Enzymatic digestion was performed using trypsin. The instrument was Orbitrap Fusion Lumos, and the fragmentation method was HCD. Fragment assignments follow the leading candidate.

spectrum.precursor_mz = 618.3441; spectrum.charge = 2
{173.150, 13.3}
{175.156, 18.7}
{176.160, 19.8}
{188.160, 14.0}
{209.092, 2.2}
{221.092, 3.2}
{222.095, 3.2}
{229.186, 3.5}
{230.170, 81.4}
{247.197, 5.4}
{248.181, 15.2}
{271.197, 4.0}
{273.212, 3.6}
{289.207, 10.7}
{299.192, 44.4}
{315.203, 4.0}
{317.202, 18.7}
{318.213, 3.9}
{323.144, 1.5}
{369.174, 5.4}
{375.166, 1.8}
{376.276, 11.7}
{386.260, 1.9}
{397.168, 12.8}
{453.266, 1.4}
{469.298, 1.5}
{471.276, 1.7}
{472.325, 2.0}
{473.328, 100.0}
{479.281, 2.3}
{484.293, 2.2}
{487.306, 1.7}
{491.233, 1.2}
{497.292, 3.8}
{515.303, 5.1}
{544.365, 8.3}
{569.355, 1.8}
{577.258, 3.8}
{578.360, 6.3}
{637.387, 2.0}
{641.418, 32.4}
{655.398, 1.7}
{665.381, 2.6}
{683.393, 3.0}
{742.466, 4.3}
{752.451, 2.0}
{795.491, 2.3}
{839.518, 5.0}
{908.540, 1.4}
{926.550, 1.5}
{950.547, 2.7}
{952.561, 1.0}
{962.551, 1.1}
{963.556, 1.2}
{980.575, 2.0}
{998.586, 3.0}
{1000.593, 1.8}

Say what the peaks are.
{"230.170": "cleaved tag", "369.174": "a1", "376.276": "y1", "397.168": "b1", "473.328": "y2", "497.292": "b3-H3PO4", "544.365": "y3", "569.355": "precursor-H3PO4^2", "577.258": "b3-H2O", "641.418": "y4", "665.381": "b5-H3PO4", "742.466": "y5", "839.518": "y6"}

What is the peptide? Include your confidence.
[TMT6plex]-S[Phospho]PTPAPK[TMT6plex]
Match confidence: near certain
Alternatives: nothing close

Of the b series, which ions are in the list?
b1.

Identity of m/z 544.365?
Ion y3 is the peak at m/z 544.365: the last 3 residues (APK), charge 1+.

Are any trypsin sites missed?
Zero missed sites.